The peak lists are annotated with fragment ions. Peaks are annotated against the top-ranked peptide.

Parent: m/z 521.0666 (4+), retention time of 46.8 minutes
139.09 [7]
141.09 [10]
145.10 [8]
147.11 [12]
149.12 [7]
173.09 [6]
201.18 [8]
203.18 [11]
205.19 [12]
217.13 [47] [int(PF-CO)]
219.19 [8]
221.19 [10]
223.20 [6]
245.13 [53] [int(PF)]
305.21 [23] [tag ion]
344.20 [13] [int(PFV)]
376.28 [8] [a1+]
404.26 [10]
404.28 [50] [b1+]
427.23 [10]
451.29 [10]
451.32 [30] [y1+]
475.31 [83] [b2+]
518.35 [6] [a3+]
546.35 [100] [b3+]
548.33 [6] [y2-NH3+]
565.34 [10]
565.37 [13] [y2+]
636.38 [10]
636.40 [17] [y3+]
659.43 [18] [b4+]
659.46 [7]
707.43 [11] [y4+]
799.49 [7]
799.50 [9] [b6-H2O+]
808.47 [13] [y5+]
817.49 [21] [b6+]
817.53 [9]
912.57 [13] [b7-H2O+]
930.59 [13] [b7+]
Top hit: [+304.2054]-VAALTGLPFVTAANK[+304.2054]
Confidence: 99%
Molecular formula: C82[13C]14H161N23[15N]2O25; Theoretical neutral mass: 2080.2506 Da; Precursor mass error: -6.4 ppm; Protein: Fumarate hydratase, mitochondrial (FH, A0ABI7WHS5); Protein's organism: Felis catus; Precursor neutral mass: 2080.237 Da; Stretches of unproven order: T5-G6, P8-V10

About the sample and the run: The sample was sourced from Felis catus. The sample: time: 7 days post-infection. Protein cleavage by trypsin. Mass spectrometer used: TripleTOF 5600.